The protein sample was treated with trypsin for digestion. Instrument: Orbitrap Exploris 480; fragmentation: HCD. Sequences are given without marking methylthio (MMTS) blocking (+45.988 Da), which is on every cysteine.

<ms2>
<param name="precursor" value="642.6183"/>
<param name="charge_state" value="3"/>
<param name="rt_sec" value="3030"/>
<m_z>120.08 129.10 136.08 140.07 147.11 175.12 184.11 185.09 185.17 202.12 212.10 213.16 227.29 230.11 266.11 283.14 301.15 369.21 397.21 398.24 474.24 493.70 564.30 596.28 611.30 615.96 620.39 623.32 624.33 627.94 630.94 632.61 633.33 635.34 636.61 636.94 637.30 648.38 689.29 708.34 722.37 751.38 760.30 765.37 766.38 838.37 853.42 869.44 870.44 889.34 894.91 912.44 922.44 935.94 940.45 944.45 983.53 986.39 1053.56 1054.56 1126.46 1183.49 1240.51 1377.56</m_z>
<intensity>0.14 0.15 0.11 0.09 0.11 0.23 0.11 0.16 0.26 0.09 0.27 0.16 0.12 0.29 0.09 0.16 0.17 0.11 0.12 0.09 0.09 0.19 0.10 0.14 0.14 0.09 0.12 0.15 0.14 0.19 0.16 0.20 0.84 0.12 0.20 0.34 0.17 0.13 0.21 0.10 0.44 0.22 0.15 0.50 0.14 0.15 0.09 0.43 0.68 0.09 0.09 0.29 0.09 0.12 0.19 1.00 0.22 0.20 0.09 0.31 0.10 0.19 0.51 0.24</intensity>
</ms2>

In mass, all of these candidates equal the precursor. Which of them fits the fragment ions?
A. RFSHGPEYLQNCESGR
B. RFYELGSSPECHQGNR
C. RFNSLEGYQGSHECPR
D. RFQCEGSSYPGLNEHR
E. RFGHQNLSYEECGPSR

Select B (RFYELGSSPECHQGNR).

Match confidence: confident, 99%
Peaks accounted for:
| m/z | ion |
|---|---|
| 175.12 | y1+ |
| 474.24 | y4+ |
| 611.30 | y5+ |
| 760.30 | y6+ |
| 889.34 | y7+ |
| 986.39 | y8+ |
| 493.70 | y8++ |
| 596.28 | b4+ |
| 766.38 | b6+ |
| 853.42 | b7+ |
| 940.45 | b8+ |
| 922.44 | b8-H2O+ |
| 636.61 | p-H2O+++ |
| 636.94 | p-NH3+++ |
| 120.08 | immonium F |
| 136.08 | immonium Y |